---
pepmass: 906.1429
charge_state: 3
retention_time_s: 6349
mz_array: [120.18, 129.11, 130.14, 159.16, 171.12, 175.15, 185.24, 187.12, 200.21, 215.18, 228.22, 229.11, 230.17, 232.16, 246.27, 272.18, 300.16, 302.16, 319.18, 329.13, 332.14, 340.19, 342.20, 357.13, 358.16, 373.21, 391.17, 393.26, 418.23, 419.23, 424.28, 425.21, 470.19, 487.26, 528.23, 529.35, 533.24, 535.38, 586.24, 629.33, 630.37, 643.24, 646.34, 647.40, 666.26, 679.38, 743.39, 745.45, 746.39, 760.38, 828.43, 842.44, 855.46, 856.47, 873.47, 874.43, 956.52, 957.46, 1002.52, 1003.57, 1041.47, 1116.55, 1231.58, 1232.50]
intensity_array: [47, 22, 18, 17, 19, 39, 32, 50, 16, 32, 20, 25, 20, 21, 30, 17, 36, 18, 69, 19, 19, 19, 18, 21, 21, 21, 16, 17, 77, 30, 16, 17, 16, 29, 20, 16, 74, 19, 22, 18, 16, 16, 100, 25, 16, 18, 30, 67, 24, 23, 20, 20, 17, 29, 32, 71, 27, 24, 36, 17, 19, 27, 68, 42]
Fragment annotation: y1 +R (175.15), y2 +G (232.16), y3 +S (319.18), y4 +V (418.23), y5 +D (533.24), y7 +VL (745.45), y7 2+ (373.21), y8 +E (874.43), y9 +Q (1002.52), y10 +N (1116.55), y11 +N[+0.9840] (1231.58), y12 2+ +V (666.26), b2 +LT (215.18), b3 +G (272.18), b7 (760.38), b8 +I (873.47), y3-NH3 (302.16), b8-H2O (855.46), b9-H2O (956.52), a2 (187.12), b6-NH3 or y6-NH3 (629.33), y6 or b6 (646.34), b14 2+ or b7-NH3 (743.39), b8-NH3 or y8-H2O (856.47), imm. F (120.18), y7 M+1 (746.39), y9 M+1 (1003.57), y11 M+1 (1232.50)
Sequence: LTGFLNNITLGELVN[+0.9840]NQEVLDVSGR
Chance of being right: 0.30
Close rivals: LTGFLNNITLGELVNN[+0.9840]QEVLDVSGR (confidence 0.05)
The site of the modification is ambiguous.
Neutral mass: 2715.407 Da

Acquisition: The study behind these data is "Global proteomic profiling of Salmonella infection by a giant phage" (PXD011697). Conditions of this sample: organism: Salmonella enterica serovar Typhimurium; material: cells; medium: M9CA medium with glucose. Cleaved with trypsin. Instrument: Orbitrap Fusion Lumos. Fragment tolerance: 0.5 m/z.